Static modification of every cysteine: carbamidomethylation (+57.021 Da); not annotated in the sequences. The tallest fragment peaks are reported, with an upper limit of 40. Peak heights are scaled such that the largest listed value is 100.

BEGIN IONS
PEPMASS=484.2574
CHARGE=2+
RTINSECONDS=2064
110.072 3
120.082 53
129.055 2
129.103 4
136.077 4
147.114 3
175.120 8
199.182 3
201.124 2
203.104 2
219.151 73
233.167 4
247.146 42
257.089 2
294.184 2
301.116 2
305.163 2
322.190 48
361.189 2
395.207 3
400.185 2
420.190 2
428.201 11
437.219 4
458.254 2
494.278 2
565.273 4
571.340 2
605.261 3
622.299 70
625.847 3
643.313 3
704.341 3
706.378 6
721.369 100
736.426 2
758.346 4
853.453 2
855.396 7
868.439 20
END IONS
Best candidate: VFVGQDFR (almost certain)
Elemental formula: C45H66N12O12 | Calculated monoisotopic mass: 966.4923 Da | Backbone bonds with an ion: 7 of 7 | Source protein: N-formyl peptide receptor 2 (FPR2, P25090) | Location: 303-310 | Precursor neutral mass: 966.500 Da
Peak assignments:
ion	m/z
immonium F	120.082
y1	175.120
a2	219.151
b2	247.146
GQD internal	301.116
y2-NH3	305.163
y2	322.190
y6++	361.189
VGQD internal	400.185
y3-NH3	420.190
y3	437.219
y4	565.273
y5	622.299
y6-NH3	704.341
y6	721.369
y7	868.439

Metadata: Source organism: Homo sapiens. Peptide fragmentation: HCD.